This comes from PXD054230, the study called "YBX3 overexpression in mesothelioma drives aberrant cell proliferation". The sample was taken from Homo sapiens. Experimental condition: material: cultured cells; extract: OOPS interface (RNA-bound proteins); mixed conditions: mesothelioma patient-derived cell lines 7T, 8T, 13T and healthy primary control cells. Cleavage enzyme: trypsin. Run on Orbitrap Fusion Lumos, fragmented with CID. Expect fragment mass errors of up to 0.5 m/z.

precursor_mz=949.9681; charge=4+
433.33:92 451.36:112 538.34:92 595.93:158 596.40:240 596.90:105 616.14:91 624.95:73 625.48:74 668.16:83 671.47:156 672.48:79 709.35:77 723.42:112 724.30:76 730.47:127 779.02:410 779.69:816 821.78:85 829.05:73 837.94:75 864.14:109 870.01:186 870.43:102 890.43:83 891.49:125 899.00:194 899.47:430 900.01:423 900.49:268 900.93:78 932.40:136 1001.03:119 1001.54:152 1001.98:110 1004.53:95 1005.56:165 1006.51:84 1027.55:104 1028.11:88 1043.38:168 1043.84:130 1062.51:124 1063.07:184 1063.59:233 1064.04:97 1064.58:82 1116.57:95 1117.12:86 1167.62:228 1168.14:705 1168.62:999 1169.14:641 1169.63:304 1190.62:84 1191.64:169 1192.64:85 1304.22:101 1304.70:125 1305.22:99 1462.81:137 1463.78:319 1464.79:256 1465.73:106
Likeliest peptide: (+304.21)-QTNNQNWGSQPIAQQPLQGGDHSGN(+0.98)YGYK(+304.21) (prob. 0.70)
Observed mass: 3795.843 Da
Fragment assignments:
- 1168.14: y19²⁺
- 899.47: y14²⁺
- 779.02: y19³⁺
- 596.40: y2-H2O
- 870.01: y22³⁺
- 1063.07: y17²⁺
- 671.47: y3
- 1462.81: b10
- 730.47: y11²⁺
- 451.36: y1
- 1027.55: y16²⁺
- 1304.22: y22²⁺
- 1004.53: b6
- 433.33: b1 or y1-H2O
- 1190.62: b7
- 890.43: b5
- 672.48: y3 M+1
- 709.35: y17³⁺